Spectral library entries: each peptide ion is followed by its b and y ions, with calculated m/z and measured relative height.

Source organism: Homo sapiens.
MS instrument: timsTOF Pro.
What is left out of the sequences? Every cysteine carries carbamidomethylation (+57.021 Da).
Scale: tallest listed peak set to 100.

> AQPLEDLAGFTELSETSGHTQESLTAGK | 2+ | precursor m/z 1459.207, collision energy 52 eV
1128.564/100 y11
539.282/84 b5
833.436/82 y8
376.219/64 y4
1272.611/64 b12
767.393/62 b7
489.303/61 y5
838.430/61 b8
895.452/61 b9
576.335/54 y6
1042.520/32 b10
705.378/14 y7

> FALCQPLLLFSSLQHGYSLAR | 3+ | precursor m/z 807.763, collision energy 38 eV
739.891/100 y13^2
683.349/89 y12^2
492.228/83 b4
522.783/83 y9^2
901.502/82 y16^2
609.815/71 y11^2
402.212/64 y7^2
803.416/63 y7
446.272/58 y4
1218.623/55 y11
852.975/54 y15^2
1102.088/54 y19^2
219.113/52 b2
332.197/52 b3
1045.546/47 y18^2
796.433/46 y14^2
620.286/45 b5
1365.691/44 y12
359.240/43 y3
717.339/40 b6
1131.591/40 y10
1137.607/40 y20^2
1044.558/39 y9
666.357/35 y6
943.507/32 b8
965.531/31 y17^2
830.423/26 b7
609.336/25 y5
931.474/18 y8
1478.775/9 y13

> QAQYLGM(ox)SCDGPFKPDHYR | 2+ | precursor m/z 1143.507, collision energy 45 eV
687.321/100 y5
491.225/67 b4
328.162/52 b3
1170.455/49 b10
475.241/48 y3
604.309/42 b5
815.416/36 y6
1116.558/36 y9

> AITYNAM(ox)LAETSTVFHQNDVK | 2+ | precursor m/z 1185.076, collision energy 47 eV
361.208/100 y3
286.176/97 b3
603.310/83 y5
740.369/79 y6
246.181/69 y2
965.476/63 b9
1094.519/63 b10
887.437/62 y7
1475.713/55 y13
1087.553/52 y9
1195.566/46 b11
1275.633/39 y11
894.439/35 b8
1588.797/31 y14
634.320/15 b6
781.355/15 b7

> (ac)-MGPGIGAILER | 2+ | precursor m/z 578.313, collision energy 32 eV
658.388/100 y6
417.246/54 y3
304.162/42 y2
530.330/41 y4
828.494/33 y8
601.367/27 y5
771.472/18 y7
925.547/18 y9
498.238/8 b5
982.568/8 y10

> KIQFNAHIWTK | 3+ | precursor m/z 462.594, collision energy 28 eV
547.324/100 y4
248.160/99 y2
435.235/87 y7^2
342.695/80 y5^2
434.240/69 y3
684.383/66 y5
702.393/64 b6
420.230/56 b7^2
517.313/52 b4
572.799/51 y9^2
1016.531/48 y8
378.214/46 y6^2
755.420/46 y6
839.452/36 b7
370.245/22 b3
629.341/19 y10^2
869.463/8 y7
952.536/8 b8
1239.663/8 b10

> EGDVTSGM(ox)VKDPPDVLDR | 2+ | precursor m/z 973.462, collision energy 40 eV
1135.494/100 b11
290.146/96 y2
811.431/62 y7
589.246/54 b6
1054.553/54 y9
793.303/50 b8
926.458/37 y8
1357.678/33 y12
502.298/27 y4
892.372/13 b9
646.268/10 b7

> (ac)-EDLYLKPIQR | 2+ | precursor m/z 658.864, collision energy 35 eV
513.314/100 y4
641.409/71 y5
1145.668/51 y9
416.262/49 y3
287.087/38 b2
400.171/34 b3
754.493/24 y6
303.178/21 y2
563.235/19 b4
917.557/17 y7
676.319/16 b5
1030.641/14 y8

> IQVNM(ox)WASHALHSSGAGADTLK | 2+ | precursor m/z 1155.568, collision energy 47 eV
1083.504/100 b9
1156.596/98 y12
732.389/88 y8
906.453/65 y10
788.376/54 b6
1043.512/52 y11
1267.625/40 b11
361.245/39 y3
1522.761/27 y16
604.330/17 y6
819.421/13 y9
1154.541/12 b10

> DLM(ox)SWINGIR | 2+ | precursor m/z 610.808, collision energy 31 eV
572.352/100 y5
845.463/60 y7
459.267/53 y4
649.265/50 b5
758.431/37 y6
345.224/31 y3
376.154/31 b3
288.203/26 y2
463.186/22 b4
992.498/14 y8
876.392/12 b7

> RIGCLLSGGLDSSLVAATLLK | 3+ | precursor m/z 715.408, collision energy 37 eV
713.413/100 b6
373.281/97 y3
1002.619/95 y10
616.403/88 y6
600.329/81 b5
327.214/75 b3
487.245/72 b4
915.587/70 y9
715.377/64 b14^2
914.488/63 b9
715.471/59 y7
300.668/53 b5^2
357.210/53 b6^2
1117.646/52 y11
800.445/50 b7
474.329/49 y4
244.126/45 b4^2
615.319/45 b12^2
857.466/44 b8
400.726/44 b7^2
545.366/40 y5
716.406/39 y15^2
260.197/38 y2
1027.572/36 b10
571.803/35 b11^2
1287.752/32 y13
1230.730/31 y12
828.555/31 y8
800.430/28 b16^2
886.472/26 b18^2
1142.599/8 b11